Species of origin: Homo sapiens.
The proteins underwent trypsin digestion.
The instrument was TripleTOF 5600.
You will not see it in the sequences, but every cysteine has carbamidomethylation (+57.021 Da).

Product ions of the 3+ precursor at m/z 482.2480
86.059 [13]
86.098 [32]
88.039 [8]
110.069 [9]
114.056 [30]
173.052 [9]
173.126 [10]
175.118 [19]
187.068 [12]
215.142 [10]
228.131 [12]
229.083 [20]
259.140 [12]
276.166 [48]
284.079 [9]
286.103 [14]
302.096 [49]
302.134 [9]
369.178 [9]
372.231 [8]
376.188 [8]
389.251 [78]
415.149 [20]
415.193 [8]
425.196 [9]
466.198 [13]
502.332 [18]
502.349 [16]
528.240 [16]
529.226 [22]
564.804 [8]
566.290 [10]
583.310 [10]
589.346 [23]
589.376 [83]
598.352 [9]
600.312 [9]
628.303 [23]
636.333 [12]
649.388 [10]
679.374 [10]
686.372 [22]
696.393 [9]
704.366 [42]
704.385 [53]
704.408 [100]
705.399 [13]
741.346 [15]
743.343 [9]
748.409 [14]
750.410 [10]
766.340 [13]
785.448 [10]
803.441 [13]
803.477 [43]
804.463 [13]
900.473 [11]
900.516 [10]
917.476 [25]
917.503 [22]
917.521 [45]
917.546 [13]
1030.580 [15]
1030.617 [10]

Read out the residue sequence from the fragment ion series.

In neutral form, the 3+ precursor at m/z 482.2480 has a mass of 1443.722 Da.

y fragments, read from the C-terminus, starting with one water and one proton (19.018):
y1 175.118: +156.100 = R
y2 276.166: +101.048 = T
y3 389.251: +113.085 = L/I
y4 502.332: +113.081 = L/I
y5 589.376: +87.044 = S
y6 704.385: +115.009 = D
y8 917.503: +213.118 = a gap (could be G + R, or N + V, in either order)
y9 1030.580: +113.077 = L/I
Subtract the last y ion from the whole peptide (MH+): 414.15 = a gap, not read here

b-ion ladder, read starting at the N-terminus, from a single proton (1.007):
b1 114.056: +113.049 = A with the terminal +42.01
b2 229.083: +115.027 = D
b3 286.103: +57.020 = G
b4 415.149: +129.046 = E
b5 528.240: +113.091 = L/I
b7 741.346: +213.106 = a gap (could be G + R, or N + V, in either order)

These singly charged ions give only part of the sequence: (ac)-ADGEL[gap 213.106]DSLLTR. Any L could be I.

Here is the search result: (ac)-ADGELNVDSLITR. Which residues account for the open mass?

The gap of 213.106 is NV, calculated 213.111.
The peptide's calculated mass is 1443.721 Da.

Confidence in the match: 0.99
Fragment matches: 86.059 a1, 86.098 Imm-L/I, 88.039 Imm-D, 114.056 b1, 175.118 y1, 229.083 b2, 259.140 y2-NH3, 276.166 y2, 286.103 b3, 302.096 DGE internal, 302.134 VDS internal, 372.231 y3-NH3, 389.251 y3, 415.149 b4, 502.332 y4, 528.240 b5, 589.376 y5, 600.312 y11-NH3^2, 686.372 y6-H2O, 704.385 y6, 741.346 b7, 785.448 y7-H2O, 803.477 y7, 900.473 y8-NH3, 917.503 y8, 1030.580 y9